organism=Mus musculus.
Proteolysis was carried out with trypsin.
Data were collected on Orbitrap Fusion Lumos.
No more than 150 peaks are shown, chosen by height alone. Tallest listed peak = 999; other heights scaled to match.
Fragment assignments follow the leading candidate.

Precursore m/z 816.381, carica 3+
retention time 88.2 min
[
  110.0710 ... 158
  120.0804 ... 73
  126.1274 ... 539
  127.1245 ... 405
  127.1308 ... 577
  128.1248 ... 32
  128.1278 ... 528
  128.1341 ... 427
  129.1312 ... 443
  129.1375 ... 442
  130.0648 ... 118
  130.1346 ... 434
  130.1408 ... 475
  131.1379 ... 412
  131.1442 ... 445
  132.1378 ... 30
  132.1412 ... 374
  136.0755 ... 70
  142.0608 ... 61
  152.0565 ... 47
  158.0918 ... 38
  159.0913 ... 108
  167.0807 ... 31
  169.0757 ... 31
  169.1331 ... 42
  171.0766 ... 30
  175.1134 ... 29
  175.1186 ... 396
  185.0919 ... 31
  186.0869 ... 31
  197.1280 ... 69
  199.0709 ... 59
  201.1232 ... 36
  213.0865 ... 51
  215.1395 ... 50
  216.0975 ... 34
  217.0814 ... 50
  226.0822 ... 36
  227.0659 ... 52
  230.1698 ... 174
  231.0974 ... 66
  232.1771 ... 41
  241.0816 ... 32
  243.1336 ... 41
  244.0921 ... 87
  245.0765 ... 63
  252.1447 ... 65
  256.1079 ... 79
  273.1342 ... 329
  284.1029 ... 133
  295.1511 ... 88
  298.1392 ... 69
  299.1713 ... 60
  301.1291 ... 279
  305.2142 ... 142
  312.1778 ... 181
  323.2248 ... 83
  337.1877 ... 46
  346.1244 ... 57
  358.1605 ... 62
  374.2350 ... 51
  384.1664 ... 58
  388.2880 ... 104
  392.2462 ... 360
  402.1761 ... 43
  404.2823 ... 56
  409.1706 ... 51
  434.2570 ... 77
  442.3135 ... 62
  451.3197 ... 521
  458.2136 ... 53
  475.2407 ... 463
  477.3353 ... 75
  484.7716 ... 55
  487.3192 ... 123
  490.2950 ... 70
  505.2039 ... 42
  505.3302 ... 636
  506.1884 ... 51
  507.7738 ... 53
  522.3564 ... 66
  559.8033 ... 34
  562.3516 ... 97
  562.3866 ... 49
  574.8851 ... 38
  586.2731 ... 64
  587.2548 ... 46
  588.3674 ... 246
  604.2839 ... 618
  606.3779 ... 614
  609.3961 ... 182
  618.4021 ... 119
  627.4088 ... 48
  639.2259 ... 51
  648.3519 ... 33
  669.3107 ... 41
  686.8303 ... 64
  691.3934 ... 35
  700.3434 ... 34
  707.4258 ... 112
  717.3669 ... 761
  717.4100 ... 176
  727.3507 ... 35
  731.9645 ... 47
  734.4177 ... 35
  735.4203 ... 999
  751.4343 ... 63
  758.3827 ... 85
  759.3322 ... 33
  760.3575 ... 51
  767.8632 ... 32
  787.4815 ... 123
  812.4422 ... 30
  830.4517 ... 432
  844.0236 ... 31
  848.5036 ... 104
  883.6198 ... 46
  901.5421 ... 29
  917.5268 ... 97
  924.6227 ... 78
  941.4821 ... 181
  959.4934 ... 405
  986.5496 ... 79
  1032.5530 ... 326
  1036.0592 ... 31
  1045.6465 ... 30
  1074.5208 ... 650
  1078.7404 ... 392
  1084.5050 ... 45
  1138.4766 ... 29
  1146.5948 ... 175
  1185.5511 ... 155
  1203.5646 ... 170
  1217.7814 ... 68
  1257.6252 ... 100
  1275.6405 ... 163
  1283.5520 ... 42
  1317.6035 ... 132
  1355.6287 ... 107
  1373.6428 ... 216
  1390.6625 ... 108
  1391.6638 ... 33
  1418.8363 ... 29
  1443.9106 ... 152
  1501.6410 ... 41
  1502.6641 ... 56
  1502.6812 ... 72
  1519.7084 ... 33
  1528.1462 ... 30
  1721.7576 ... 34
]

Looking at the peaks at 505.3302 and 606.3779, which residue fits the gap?
The spacing of 101.0477 matches threonine (T), whose residue mass is 101.0477.

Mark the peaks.
y1 +R at 175.1186, y2 +H at 312.1778, y3 +Y at 475.2407, y4 +E at 604.2839, y5 +L at 717.3669, y6 +L at 830.4517, y7 +E at 959.4934, y8 +D at 1074.5208, y9 +E at 1203.5646, y10 +N at 1317.6035, b1 +[TMTpro]-S at 392.2462, b2 +I at 505.3302, b3 +T at 606.3779, b4 +E at 735.4203, b5 +I at 848.5036, y1-NH3 at 158.0918, y2-NH3 at 295.1511, y3-NH3 at 458.2136, y4-H2O at 586.2731, y4-NH3 at 587.2548, y5-NH3 at 700.3434, y6-H2O at 812.4422, y7-H2O at 941.4821, y9-H2O at 1185.5511, y12-H3PO4 at 1501.6410, b2-H2O at 487.3192, b3-H2O at 588.3674, b4-H2O at 717.4100, b6-H3PO4 at 917.5268, b7-H3PO4 at 1032.5530, b8-H3PO4 at 1146.5948, b9-H3PO4 at 1275.6405, b10-H3PO4 at 1390.6625, b11-H3PO4 at 1519.7084, a2 at 477.3353, a4 at 707.4258, internal IT-H2O at 197.1280, internal TE-H2O at 213.0865, internal IT at 215.1395, internal NE-CO at 216.0975, internal ED-CO at 217.0814, internal NE-H2O at 226.0822, internal ED-H2O at 227.0659, internal TE at 231.0974, internal EI at 243.1336, internal NE at 244.0921, internal ED at 245.0765, internal YH-CO at 273.1342, internal YH at 301.1291, internal DEL at 358.1605, imm H at 110.0710, imm Y at 136.0755, tag ion at 305.2142, reporter at 126.1274, reporter at 127.1245, reporter at 127.1308, reporter at 128.1248, reporter at 128.1278, reporter at 128.1341, reporter at 129.1312, reporter at 129.1375, reporter at 130.1346, reporter at 130.1408, reporter at 131.1379, reporter at 131.1442, reporter at 132.1378, reporter at 132.1412, b10-H3PO4 13C at 1391.6638

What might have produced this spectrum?
[TMTpro]-SITEIS[Phospho]DNEDELLEYHR
P(correct): 99%
Other candidates: none close

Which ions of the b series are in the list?
b1, b2, b3, b4 and b5.

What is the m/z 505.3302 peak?
The signal at m/z 505.3302 corresponds to b2, namely the first 2 residues (SI), charge 1+.